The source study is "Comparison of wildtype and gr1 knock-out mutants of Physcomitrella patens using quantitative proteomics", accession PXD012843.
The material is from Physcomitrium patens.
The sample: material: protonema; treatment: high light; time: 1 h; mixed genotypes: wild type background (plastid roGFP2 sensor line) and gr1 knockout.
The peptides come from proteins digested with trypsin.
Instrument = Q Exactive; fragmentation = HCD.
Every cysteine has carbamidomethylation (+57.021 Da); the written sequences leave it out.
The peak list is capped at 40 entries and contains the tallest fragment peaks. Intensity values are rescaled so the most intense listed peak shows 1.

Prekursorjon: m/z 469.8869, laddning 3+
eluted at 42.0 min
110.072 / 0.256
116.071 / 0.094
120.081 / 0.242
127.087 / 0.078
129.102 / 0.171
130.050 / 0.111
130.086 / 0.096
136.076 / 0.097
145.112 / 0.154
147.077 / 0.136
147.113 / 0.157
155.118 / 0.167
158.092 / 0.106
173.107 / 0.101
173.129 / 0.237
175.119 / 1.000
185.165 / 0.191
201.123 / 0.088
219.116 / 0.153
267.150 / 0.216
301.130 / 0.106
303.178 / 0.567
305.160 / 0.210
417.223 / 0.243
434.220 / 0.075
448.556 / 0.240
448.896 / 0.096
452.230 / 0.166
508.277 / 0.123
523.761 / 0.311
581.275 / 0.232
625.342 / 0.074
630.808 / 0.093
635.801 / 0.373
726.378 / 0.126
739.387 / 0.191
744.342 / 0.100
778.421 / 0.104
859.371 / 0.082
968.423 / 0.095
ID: M[Oxidation]VDNRPFNDQR (near certain)
Monoisotopic mass: 1406.6361 Da
Error: +2.0 ppm
Intensity explained: 41%
Bonds covered: 5 of 10
Precursor neutral mass: 1406.639 Da
Marked peaks:
120.081  Imm-F
158.092  y1-NH3
175.119  y1
219.116  a2
303.178  y2
448.556  parent-CH4SO^3+
523.761  y8^2+
581.275  y9^2+
630.808  y10^2+
859.371  b7-NH3